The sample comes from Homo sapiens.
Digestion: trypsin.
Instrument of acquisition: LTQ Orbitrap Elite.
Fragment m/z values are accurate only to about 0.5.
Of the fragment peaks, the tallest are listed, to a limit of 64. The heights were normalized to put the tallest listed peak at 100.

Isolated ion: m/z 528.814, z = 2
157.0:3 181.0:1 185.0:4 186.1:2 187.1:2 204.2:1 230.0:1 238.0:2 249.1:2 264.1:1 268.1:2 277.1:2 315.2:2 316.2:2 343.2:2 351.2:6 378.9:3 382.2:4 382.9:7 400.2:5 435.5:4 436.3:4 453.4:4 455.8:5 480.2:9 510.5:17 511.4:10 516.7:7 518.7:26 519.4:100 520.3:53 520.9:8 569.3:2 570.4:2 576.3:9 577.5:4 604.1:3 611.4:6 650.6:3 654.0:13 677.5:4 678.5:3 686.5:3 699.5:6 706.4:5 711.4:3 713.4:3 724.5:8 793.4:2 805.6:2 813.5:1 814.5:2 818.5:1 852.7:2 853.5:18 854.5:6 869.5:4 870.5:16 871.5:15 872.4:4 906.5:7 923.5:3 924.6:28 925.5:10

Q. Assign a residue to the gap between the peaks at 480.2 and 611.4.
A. The gap comes to 131.2. The residue that fits is methionine (M), residue mass 131.0.

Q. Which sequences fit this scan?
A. K[Label:2H(4)]AEIMESIK[Label:2H(4)], 99%

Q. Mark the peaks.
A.
| m/z | ion |
|---|---|
| 204.2 | b2 |
| 315.2 | b3-H2O |
| 351.2 | y3 |
| 480.2 | y4 |
| 519.4 | prec-H2O^2 |
| 611.4 | y5 |
| 706.4 | b6 |
| 724.5 | y6 |
| 793.4 | b7 |
| 853.5 | y7 |
| 854.5 | y7+i |
| 924.6 | y8 |
| 925.5 | y8+i |

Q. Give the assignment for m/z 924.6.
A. It is y8 at m/z 924.6: the last 8 residues (AEIMESIK), charge 1+.

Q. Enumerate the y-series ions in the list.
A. y3, y4, y5, y6, y7 and y8.